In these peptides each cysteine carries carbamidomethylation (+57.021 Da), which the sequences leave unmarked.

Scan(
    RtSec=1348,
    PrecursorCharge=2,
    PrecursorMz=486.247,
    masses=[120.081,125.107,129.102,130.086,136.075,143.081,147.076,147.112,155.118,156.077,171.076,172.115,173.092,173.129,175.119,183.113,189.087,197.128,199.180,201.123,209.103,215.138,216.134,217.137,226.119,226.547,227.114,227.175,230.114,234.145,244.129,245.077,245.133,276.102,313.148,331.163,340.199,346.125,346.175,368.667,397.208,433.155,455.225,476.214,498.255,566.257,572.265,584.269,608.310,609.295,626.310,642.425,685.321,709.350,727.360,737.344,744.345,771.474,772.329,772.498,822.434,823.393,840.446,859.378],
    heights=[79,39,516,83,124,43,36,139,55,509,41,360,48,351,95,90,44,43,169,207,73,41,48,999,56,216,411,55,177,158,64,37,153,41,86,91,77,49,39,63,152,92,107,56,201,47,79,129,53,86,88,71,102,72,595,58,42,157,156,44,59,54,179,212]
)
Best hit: MLTQTYSK
Assignment confidence: firm, 99%
PTMs: none | Molecular formula: C42H70N10O14S | Share of listed intensity explained: 43% | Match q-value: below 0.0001 | Organism: Fervidobacterium pennivorans | Measured neutral mass: 970.479 Da | Residues whose order the peaks leave open: none
Peak annotations: y1 +K (147.112), y2 +S (234.145), y3 +Y (397.208), y4 +T (498.255), y5 +Q (626.310), y6 +T (727.360), y7 +L (840.446), b2 +ML (245.133), b3 +T (346.175), y1-H2O (129.102), y1-NH3 (130.086), y2-H2O (216.134), y5-H2O (608.310), y6-H2O (709.350), y7-H2O (822.434), a2 (217.137), int TQT-H2O (313.148), int TQT (331.163), immonium Y (136.075)

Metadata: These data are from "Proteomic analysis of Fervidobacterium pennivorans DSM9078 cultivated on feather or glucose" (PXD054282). The sample analysed here came from Fervidobacterium pennivorans DSM 9078. Sample details: strain: DSM 9078; genome: CP003260. Proteins were subjected to digestion with trypsin. Which instrument? Orbitrap Exploris 480.